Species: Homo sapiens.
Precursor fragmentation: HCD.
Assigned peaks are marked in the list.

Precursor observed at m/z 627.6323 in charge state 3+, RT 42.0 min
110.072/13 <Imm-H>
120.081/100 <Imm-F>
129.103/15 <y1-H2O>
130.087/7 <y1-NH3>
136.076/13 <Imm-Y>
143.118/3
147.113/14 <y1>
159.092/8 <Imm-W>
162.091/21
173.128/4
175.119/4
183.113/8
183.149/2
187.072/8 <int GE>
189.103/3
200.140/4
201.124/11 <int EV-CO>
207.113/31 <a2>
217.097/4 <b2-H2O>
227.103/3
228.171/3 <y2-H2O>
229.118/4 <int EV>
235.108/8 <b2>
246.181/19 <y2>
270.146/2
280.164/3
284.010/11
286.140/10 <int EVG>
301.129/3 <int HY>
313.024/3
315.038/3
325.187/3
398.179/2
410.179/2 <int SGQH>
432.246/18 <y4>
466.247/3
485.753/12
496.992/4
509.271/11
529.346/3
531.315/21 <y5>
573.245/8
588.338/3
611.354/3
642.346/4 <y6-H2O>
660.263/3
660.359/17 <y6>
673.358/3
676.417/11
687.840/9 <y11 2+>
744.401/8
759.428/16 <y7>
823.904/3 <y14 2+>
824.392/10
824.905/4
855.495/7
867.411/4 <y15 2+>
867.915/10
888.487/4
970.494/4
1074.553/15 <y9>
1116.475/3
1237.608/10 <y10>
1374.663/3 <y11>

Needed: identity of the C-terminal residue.
Lysine, written K.

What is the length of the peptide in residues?
Residues: 16.

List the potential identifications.
* FSSGQHYWEVEVGEVK, probability 99%